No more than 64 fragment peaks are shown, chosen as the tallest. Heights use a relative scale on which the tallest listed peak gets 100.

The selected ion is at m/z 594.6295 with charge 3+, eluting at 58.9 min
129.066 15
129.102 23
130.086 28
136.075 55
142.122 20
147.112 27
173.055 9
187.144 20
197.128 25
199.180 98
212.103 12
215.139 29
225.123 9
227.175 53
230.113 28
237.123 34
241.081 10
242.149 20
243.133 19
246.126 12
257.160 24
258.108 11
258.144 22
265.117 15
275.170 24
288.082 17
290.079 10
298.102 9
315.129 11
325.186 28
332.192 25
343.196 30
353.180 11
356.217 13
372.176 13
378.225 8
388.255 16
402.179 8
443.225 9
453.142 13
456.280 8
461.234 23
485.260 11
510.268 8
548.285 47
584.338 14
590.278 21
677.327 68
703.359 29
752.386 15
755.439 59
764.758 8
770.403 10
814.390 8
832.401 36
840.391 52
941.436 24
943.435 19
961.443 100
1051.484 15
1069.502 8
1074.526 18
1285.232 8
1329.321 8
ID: ITQLQEGATYEC[+57.0215]IQK
Reliability: 75%
Measured neutral mass: 1780.867 Da
Ions assigned: 147.11 -> y1+ +K; 275.17 -> y2+ +Q; 388.26 -> y3+ +I; 548.29 -> y4+ +C[+57.0215]; 677.33 -> y5+ +E; 840.39 -> y6+ +Y; 941.44 -> y7+ +T; 1069.50 -> y9+ +GA; 215.14 -> b2+ +IT; 343.20 -> b3+ +Q; 456.28 -> b4+ +L; 584.34 -> b5+ +Q; 770.40 -> b7+ +EG; 129.10 -> y1-H2O+; 130.09 -> y1-NH3+; 257.16 -> y2-H2O+; 258.14 -> y2-NH3+; 1051.48 -> y9-H2O+; 197.13 -> b2-H2O+; 325.19 -> b3-H2O+; 752.39 -> b7-H2O+; 187.14 -> a2+; 212.10 -> internal GAT-H2O; 230.11 -> internal GAT; 258.11 -> internal EGA; 315.13 -> internal QEG; 402.18 -> internal C[+57.0215]IQ; 453.14 -> internal YEC[+57.0215]; 136.08 -> imm Y

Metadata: Sample: Sparus aurata. The protein sample was treated with trypsin for digestion. Spectra from Q Exactive.